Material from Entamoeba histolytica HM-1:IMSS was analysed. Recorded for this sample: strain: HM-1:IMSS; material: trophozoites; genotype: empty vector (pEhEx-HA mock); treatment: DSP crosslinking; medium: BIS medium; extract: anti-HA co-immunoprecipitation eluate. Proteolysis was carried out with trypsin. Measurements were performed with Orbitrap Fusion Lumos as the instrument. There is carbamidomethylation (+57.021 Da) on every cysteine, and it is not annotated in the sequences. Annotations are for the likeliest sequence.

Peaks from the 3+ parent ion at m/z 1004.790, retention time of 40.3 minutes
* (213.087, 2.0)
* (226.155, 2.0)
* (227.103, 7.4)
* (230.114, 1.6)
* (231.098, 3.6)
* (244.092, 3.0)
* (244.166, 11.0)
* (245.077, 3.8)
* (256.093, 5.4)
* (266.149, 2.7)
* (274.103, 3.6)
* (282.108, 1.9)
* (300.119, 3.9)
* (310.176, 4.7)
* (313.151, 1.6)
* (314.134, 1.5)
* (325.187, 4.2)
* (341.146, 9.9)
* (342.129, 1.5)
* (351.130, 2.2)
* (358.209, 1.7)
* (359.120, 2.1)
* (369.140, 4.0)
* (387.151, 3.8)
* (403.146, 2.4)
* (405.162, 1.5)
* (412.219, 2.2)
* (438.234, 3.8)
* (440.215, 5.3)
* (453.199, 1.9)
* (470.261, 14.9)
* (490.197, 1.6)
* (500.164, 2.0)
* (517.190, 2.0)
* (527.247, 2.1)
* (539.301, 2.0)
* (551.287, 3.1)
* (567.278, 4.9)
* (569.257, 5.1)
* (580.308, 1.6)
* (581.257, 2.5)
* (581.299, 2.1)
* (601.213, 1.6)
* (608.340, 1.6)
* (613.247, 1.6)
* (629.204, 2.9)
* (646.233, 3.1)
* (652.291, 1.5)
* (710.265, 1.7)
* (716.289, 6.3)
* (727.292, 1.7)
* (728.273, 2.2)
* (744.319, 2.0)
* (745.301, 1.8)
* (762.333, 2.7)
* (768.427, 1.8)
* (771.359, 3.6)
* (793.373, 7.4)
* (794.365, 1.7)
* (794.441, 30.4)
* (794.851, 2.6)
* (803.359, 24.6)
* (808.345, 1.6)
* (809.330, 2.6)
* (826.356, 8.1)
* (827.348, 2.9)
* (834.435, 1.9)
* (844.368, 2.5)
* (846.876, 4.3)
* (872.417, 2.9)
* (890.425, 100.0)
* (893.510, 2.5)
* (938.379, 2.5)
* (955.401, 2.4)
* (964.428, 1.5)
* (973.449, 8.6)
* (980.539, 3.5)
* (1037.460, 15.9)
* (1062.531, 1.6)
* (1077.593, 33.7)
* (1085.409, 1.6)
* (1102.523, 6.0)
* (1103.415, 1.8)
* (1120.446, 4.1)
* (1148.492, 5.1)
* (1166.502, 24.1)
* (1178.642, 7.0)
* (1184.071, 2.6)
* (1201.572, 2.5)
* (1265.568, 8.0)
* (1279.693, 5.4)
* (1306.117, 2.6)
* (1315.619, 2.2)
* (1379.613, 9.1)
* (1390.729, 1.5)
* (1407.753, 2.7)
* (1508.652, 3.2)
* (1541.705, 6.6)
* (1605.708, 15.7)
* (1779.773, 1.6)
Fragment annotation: 244.17 is y2+ | 470.26 is y4+ | 794.44 is y7+ | 893.51 is y8+ | 980.54 is y9+ | 1077.59 is y10+ | 539.30 is y10++ | 1178.64 is y11+ | 1279.69 is y12+ | 1407.75 is y13+ | 768.43 is y14++ | 1184.07 is y21++ | 274.10 is b3+ | 403.15 is b4+ | 517.19 is b5+ | 646.23 is b6+ | 226.16 is y2-H2O+ | 580.31 is y5-H2O+ | 581.30 is y5-NH3+ | 1390.73 is y13-NH3+ | 256.09 is b3-H2O+ | 500.16 is b5-NH3+ | 629.20 is b6-NH3+ | 325.19 is int(PVQ) | 358.21 is int(TQK) | 359.12 is int(DEN) | 608.34 is int(PSVPVQ)
Proposed peptide: ASDENEDEDNETQKQTTPSVPVQPEPK 99%
PTMs: none | Monoisotopic mass: 3011.3480 Da | Share of listed intensity explained: 28% | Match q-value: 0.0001 | Precursor neutral mass: 3011.348 Da | Residues the ladder does not order: A1-D3, D7-Q13, P21-Q23, P24-E25, P26-K27
Apparently also in the isolation window: ETSSPENVEM[+15.9949]PPEEQYK [z=2] - 231.10 is b2+ | 310.18 is y2+ | 405.16 is b4+ | 438.23 is y3+ | 567.28 is y4+ | 745.30 is b7+ | 793.37 is y6+ | 844.37 is b8+ | 890.43 is y7+ | 1037.46 is y8+ | 1120.45 is b10+ | 1166.50 is y9+ | 1265.57 is y10+ | 1379.61 is y11+ | 1508.65 is y12+ | 1605.71 is y13+ | 1779.77 is y15+